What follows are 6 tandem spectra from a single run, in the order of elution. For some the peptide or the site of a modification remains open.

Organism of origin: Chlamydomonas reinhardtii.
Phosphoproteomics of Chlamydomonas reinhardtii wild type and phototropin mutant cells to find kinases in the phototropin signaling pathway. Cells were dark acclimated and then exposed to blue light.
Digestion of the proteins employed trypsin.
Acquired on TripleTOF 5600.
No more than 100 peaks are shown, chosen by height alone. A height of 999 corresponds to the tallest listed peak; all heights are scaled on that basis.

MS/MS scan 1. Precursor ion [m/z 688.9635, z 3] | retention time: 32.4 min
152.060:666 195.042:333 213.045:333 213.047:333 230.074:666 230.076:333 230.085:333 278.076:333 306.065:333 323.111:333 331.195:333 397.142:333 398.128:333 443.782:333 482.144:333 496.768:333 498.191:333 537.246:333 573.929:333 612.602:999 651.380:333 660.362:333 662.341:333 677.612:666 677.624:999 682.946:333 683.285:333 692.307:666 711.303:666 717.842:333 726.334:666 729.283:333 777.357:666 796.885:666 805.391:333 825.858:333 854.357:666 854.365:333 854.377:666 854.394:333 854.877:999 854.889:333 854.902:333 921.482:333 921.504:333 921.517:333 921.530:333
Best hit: DNQGTQTDDAGGGRPPS(+79.97)PSK
Conf.: 90%
Alternatives: DNQGTQTDDAGGGRPPSPS(+79.97)K, probability 5%
Labelled peaks (first sequence): 612.602 y18+++, 692.307 y6, 711.303 y14++, 726.334 y15-H3PO4++, 213.047 b2-NH3, 230.076 b2, 331.195 y3, 397.142 b4-H2O, 398.128 b4-NH3, 496.768 y11-H3PO4++, 498.191 y4, 537.246 y11-NH3++, 682.946 p-H2O+++, 683.285 p-H2O+++ isotope, 805.391 y17-H3PO4++, 825.858 y16++, 854.365 y17++, 921.482 y10-H3PO4

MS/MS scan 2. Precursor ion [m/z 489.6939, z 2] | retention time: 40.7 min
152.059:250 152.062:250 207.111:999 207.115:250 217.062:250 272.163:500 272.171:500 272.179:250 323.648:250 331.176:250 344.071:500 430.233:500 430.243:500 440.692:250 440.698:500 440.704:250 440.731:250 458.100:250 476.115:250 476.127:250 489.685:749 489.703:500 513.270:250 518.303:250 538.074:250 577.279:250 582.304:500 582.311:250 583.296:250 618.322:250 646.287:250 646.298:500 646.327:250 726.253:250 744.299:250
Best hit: SFS(+79.97)M(+15.99)GTPR
Conf.: 90%
Alternatives: S(+79.97)FSM(+15.99)GTPR, probability 5%
Labelled peaks (first sequence): 207.111 y4-NH3++, 272.171 y2, 430.243 y4, 646.298 y6-H3PO4, 207.115 a2, 323.648 y6-H3PO4++, 440.704 p-H3PO4++, 577.279 y5, 726.253 y6-H2O

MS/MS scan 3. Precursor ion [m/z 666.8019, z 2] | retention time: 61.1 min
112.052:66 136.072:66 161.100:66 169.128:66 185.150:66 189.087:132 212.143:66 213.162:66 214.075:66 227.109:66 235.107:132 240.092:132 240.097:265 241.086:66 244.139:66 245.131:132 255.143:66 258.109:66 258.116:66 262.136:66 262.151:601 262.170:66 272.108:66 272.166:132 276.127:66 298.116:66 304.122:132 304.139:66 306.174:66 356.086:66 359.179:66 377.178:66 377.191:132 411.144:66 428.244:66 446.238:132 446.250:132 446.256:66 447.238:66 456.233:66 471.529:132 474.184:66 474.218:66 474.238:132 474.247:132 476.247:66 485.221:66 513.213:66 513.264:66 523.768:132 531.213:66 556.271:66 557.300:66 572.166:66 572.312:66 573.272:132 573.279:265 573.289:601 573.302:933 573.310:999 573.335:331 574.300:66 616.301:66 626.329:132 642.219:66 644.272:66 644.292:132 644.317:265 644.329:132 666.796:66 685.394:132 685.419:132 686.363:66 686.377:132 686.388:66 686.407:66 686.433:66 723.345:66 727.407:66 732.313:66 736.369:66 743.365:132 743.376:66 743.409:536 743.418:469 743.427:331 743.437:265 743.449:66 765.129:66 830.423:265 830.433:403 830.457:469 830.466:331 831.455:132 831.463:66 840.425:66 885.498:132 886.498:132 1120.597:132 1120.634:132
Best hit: STS(+79.97)FSGLPVDSR
Conf.: 95%
Alternatives: none found
Labelled peaks: 573.302 y5, 262.151 y2, 743.409 y7, 830.433 y8, 189.087 b2, 523.768 y10-H3PO4++, 244.139 y2-H2O, 258.109 b3-H3PO4, 356.086 b3, 377.178 y3, 476.247 y4, 556.271 y5-NH3, 574.300 y5 isotope, 666.796 p++, 686.388 y6

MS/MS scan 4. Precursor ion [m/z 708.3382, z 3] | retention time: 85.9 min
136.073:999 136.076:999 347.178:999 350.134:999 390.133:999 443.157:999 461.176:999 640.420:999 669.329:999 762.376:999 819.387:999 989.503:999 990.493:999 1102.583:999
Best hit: (-17.03)-QDYADLANM(+15.99)LGLGGNTVDEK
Conf.: 90%
Alternatives: none found
Labelled peaks: 136.076 imm(Y), 390.133 b3, 443.157 b4-H2O, 461.176 b4, 762.376 y7, 819.387 y8, 989.503 y10, 1102.583 y11

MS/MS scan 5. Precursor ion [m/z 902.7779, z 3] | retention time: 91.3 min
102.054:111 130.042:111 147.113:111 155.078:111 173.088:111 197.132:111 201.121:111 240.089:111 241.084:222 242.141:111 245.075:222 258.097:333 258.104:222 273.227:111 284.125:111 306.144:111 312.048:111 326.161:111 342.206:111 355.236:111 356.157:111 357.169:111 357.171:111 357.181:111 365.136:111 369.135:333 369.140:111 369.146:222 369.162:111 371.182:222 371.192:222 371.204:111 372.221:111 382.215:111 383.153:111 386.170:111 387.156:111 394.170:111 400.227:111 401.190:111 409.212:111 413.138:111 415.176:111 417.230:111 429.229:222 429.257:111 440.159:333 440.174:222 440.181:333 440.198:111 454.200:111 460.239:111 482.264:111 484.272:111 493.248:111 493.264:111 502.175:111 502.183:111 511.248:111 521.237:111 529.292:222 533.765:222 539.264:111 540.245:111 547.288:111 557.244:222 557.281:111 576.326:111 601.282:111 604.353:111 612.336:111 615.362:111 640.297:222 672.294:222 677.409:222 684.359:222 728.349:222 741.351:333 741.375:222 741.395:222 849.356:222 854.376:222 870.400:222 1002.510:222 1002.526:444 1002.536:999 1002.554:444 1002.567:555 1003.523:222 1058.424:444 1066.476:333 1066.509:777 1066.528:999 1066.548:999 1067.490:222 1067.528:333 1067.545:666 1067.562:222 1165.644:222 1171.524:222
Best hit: EAEGAVDEAADILQEVPVETFGAM(+15.99)AK
Conf.: 90%
Alternatives: none found
Labelled peaks: 1066.528 y10, 1066.509 y20-H2O++, 1002.526 y10-CH4SO, 1058.424 b11, 440.181 b5-H2O, 741.351 y7, 1067.528 y10 isotope, 371.182 y7++, 371.192 int. LQE, 533.765 y10++, 672.294 b7, 870.400 y8, 1171.524 b12, 102.054 a1, 147.113 y1, 201.121 y2-NH3, 306.144 int. TFG, 355.236 int. ILQ, 369.140 b4-H2O, 387.156 b4, 493.248 y5

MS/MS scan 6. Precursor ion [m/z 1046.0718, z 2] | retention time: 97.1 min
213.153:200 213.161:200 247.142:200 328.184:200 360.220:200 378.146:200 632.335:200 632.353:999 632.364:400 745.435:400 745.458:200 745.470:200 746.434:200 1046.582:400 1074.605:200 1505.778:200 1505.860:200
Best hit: LVFVQSIDDLTDIPFVNR
Conf.: 60%
Alternatives: something else, probability 40%
Labelled peaks: 632.353 y5, 745.435 y6, 213.161 b2, 247.142 int. VF, 746.434 y6 isotope, 1074.605 y9